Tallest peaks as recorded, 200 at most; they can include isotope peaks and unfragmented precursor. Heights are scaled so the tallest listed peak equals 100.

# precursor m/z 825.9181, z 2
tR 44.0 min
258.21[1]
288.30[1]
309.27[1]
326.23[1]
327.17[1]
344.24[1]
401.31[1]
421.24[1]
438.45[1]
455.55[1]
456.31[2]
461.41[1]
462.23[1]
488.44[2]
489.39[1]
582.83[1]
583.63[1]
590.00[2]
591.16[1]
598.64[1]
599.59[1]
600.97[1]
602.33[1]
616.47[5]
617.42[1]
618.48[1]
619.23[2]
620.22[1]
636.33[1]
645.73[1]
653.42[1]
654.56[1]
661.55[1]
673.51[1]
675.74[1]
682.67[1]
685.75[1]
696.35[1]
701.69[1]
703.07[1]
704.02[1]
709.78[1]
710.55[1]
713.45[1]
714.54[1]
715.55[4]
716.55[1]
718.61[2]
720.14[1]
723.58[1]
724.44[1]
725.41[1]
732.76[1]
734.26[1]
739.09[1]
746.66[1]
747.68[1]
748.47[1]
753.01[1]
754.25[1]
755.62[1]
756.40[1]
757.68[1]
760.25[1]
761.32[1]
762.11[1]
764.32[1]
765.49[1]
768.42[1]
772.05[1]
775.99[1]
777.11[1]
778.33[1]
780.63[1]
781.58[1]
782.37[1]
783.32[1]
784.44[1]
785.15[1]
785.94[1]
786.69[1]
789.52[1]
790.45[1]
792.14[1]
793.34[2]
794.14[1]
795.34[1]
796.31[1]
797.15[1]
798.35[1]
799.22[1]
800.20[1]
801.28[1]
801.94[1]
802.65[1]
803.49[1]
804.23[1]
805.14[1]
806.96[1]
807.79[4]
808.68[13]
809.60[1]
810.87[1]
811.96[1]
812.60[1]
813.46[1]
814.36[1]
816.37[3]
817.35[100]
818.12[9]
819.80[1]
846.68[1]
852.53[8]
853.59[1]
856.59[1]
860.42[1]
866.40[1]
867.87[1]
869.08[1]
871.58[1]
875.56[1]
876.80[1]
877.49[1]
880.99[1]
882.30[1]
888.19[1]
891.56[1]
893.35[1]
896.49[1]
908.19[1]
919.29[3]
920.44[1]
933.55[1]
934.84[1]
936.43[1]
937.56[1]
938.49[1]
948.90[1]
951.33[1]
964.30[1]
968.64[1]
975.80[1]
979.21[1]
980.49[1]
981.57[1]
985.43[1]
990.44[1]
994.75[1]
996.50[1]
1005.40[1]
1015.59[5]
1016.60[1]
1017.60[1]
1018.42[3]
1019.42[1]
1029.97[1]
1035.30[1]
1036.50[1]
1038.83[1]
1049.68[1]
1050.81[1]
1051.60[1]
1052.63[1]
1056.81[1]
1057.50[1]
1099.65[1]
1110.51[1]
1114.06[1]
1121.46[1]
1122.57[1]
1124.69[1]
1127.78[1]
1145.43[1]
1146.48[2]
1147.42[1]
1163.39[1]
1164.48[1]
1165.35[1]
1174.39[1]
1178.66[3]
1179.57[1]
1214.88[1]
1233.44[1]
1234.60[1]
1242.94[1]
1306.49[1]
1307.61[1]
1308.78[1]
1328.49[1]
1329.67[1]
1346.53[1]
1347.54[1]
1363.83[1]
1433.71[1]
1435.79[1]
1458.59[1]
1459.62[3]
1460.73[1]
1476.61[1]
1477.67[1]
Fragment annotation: 488.44 [y4], 616.47 [y5 +Q], 715.55 [y6 +V], 852.53 [y7 +H], 1015.59 [y8 +Y], 1178.66 [y9 +Y], 590.00 [y9²⁺], 919.29 [b7-NH3], 1018.42 [b8-NH3], 1146.48 [b9-NH3], 1459.62 [b12-NH3], 817.35 [p-H2O²⁺], 489.39 [y4 iso1], 617.42 [y5 iso1], 716.55 [y6 iso1], 853.59 [y7 iso1], 920.44 [b7-NH3 iso1], 1016.60 [y8 iso1], 1019.42 [b8-NH3 iso1], 1147.42 [b9-NH3 iso1], 1179.57 [y9 iso1], 1460.73 [b12-NH3 iso1]
Match: QSQEYYHVQSLIR 99%
Elemental formula: C73H111N21O23; Calculated monoisotopic mass: 1649.8162 Da; Matched intensity: 61%; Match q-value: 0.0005; Measured neutral mass: 1649.822 Da

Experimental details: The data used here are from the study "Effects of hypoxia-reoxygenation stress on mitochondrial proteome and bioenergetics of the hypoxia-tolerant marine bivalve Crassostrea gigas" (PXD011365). The specimen is from Magallana gigas. Conditions of this sample: material: gill mitochondria. Enzymatic digestion was performed using trypsin. Fragmentation was carried out by CID. Fragment m/z values are accurate only to about 0.5.